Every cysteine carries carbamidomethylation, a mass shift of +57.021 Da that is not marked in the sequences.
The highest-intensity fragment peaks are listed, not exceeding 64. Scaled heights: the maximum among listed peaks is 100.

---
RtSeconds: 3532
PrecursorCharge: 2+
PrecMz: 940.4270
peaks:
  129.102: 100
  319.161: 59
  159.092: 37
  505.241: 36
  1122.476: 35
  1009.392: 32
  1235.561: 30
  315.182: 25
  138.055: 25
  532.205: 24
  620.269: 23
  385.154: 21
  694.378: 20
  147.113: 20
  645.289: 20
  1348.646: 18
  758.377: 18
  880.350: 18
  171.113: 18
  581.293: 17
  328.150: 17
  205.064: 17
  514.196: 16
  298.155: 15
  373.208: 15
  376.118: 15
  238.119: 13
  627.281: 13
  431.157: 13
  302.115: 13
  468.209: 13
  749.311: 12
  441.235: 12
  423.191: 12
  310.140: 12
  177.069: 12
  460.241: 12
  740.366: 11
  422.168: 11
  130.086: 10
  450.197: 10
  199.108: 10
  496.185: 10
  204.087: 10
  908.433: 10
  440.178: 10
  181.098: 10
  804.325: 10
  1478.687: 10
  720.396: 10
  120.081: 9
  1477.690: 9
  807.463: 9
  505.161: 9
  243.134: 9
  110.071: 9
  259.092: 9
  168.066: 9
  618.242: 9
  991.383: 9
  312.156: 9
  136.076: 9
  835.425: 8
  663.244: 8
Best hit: M[+15.9949]GPTELLIEMEDWKGD, firm, 98%
Calculated mass: 1878.8380 Da
Error: +0.8 ppm
Intensity explained: 67%
Bonds covered: 12 of 15
Residues whose order the peaks leave open: M1-G2, K14-D16
Identified fragments: y3 319.16; y4 505.24; y5 620.27; y6 749.31; y7 880.35; y8 1009.39; y9 1122.48; y10 1235.56; y11 1348.65; y12 1477.69; b2 205.06; b3 302.12; b5 532.21; b6 645.29; b7 758.38; y8-H2O 991.38; b3-CH4SO 238.12; b4-H2O 385.15; b5-CH4SO 468.21; b5-H2O 514.20; b6-CH4SO 581.29; b6-H2O 627.28; b7-CH4SO 694.38; b7-H2O 740.37; b8-CH4SO 807.46; a2 177.07; precursor-CH4SO++ 908.43; int. PT-CO 171.11; int. PT-H2O 181.10; int. PT 199.11; int. EL 243.13; int. PTE-H2O 310.14; int. WK 315.18; int. PTE 328.15; int. MED 376.12; int. EDW 431.16; int. PTEL 441.24; int. EMED 505.16; immonium W 159.09; y12 13C 1478.69

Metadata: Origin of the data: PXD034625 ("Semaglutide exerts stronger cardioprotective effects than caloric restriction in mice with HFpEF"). Sample species: Mus musculus. The sample: material: blood plasma. The proteins were cleaved with trypsin. Precursors were fragmented using HCD.